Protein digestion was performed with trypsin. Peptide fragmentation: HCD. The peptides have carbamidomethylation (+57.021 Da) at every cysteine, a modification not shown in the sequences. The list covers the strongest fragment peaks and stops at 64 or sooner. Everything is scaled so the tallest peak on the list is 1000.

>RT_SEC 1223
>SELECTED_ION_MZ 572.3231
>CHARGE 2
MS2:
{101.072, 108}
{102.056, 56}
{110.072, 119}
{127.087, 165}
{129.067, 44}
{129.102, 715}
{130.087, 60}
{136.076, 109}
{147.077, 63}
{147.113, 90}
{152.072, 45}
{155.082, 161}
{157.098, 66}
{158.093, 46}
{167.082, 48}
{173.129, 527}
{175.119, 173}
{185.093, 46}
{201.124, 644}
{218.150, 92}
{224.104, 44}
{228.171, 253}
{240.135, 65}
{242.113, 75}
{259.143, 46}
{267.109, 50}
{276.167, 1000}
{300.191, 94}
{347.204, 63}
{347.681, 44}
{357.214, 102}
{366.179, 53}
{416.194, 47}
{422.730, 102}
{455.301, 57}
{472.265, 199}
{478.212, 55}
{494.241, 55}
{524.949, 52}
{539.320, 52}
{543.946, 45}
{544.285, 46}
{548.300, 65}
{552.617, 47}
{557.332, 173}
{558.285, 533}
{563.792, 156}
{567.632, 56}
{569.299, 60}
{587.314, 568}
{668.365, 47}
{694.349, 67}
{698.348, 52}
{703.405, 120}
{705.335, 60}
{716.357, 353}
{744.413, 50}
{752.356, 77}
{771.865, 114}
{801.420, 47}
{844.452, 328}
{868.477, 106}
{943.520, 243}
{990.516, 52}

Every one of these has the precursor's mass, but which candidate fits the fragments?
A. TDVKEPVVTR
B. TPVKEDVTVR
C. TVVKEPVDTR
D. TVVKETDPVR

Choose C, TVVKEPVDTR. In terms of matched b and y ions, the counts are 3 for A, 1 for B, 12 for C and 10 for D.

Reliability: high
Matched peaks:
175.119 y1+
276.167 y2+
587.314 y5+
716.357 y6+
844.452 y7+
422.730 y7++
943.520 y8+
472.265 y8++
201.124 b2+
300.191 b3+
557.332 b5+
868.477 b8+
158.093 y1-NH3+
259.143 y2-NH3+
569.299 y5-H2O+
698.348 y6-H2O+
539.320 b5-H2O+
173.129 a2+
228.171 internal-VK
357.214 internal-VKE
102.056 imm E